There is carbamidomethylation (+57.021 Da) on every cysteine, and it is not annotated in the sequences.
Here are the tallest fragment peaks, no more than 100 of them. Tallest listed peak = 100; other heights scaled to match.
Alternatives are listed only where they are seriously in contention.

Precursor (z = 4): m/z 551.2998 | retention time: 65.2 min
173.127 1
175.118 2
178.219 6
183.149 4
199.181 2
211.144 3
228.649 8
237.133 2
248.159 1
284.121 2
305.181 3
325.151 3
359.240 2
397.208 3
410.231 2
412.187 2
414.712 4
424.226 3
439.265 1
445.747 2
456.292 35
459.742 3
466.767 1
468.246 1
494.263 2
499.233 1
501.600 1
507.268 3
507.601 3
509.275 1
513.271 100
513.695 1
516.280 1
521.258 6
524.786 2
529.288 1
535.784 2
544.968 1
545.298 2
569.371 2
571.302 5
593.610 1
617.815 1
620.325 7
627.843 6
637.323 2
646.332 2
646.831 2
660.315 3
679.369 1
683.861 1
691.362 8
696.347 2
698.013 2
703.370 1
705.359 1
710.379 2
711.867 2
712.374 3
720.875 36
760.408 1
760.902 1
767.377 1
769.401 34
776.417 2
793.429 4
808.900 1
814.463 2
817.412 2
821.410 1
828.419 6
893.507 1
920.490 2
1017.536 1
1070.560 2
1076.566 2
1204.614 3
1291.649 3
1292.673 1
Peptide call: VHK[+114.0429]ISNPWQSPSGTLPALR
Conf.: 0.99
Not ruled out: -
Mods: a diglycine remnant of ubiquitin on K3
Molecular formula: C98H156N30O28
Precursor error: -0.2 ppm
Bonds covered: 11 of 18
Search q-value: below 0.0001
Protein: Metaxin-1 (MTX1, Q13505)
Position in protein: 188-206
Neutral mass: 2201.170 Da
Order not shown by the fragments: V1-H2, K3-N6, S12-T14, A17-L18
Assigned peaks: 456.292 is y4, 228.649 is y4^2, 793.429 is b6, 1204.614 is b9, 1291.649 is b10, 359.240 is y3, 175.118 is y1, 646.831 is b10^2+i, 646.332 is b10^2, 569.371 is y5, 237.133 is b2, 445.747 is b7^2, 637.323 is b10-H2O^2, 1076.566 is b8, 814.463 is y8, 817.412 is b14^2, 776.417 is b6-NH3, 439.265 is y4-NH3, 808.900 is b14-NH3^2, 893.507 is y9-H2O

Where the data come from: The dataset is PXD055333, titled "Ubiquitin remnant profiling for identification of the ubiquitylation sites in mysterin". This one is from Homo sapiens. Experimental condition: strain: HEK293T; material: cells; extract: K-ε-GG ubiquitin remnant peptide enrichment. Protease used: trypsin. Instrument = Orbitrap Fusion Lumos; fragmentation = HCD.